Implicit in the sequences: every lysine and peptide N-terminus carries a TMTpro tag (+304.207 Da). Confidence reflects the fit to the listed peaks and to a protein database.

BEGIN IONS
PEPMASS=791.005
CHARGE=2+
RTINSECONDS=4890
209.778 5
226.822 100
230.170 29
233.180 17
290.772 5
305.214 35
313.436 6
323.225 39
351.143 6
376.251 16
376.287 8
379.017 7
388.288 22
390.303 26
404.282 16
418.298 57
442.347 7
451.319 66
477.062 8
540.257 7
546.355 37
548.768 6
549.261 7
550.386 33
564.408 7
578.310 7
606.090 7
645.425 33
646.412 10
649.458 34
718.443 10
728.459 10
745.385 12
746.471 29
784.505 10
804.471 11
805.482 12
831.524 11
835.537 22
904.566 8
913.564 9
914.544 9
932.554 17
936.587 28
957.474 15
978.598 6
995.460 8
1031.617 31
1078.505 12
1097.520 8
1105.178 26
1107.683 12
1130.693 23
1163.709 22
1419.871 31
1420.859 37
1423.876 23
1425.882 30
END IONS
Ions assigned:
451.319  y1 +K
550.386  y2 +V
649.458  y3 +V
835.537  y4 +W
936.587  y5 +T
1163.709  y7 +QV
418.298  b1 +I
546.355  b2 +Q
645.425  b3 +V
746.471  b4 +T
932.554  b5 +W
1031.617  b6 +V
1130.693  b7 +V
728.459  b4-H2O
914.544  b5-H2O
390.303  a1
305.214  tag ion
Sequences that fit:
- IQVTWVVK: 99%
Modified residues: only the fixed ones; Molecular formula: C63[13C]14H127N13[15N]4O17; Calculated monoisotopic mass: 1579.9947 Da; Intensity explained: 45%; From protein: Uncharacterized protein (Bd0075, Q6MRK3); Location: 20-27; Organism: Bdellovibrio bacteriovorus; Observed mass: 1579.995 Da

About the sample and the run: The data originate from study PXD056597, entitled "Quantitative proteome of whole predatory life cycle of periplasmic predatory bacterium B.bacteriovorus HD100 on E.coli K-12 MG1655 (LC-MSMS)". Species sampled: Bdellovibrio bacteriovorus HD100. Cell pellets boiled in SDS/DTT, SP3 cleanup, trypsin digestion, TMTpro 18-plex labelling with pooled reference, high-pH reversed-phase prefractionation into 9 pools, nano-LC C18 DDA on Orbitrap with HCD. Conditions of this sample: strain: HD100 and K-12 MG1655; material: cell pellet; genotype: wild type; medium: Ca/HEPES buffer. The sample was digested using trypsin. Run on Orbitrap Fusion Lumos.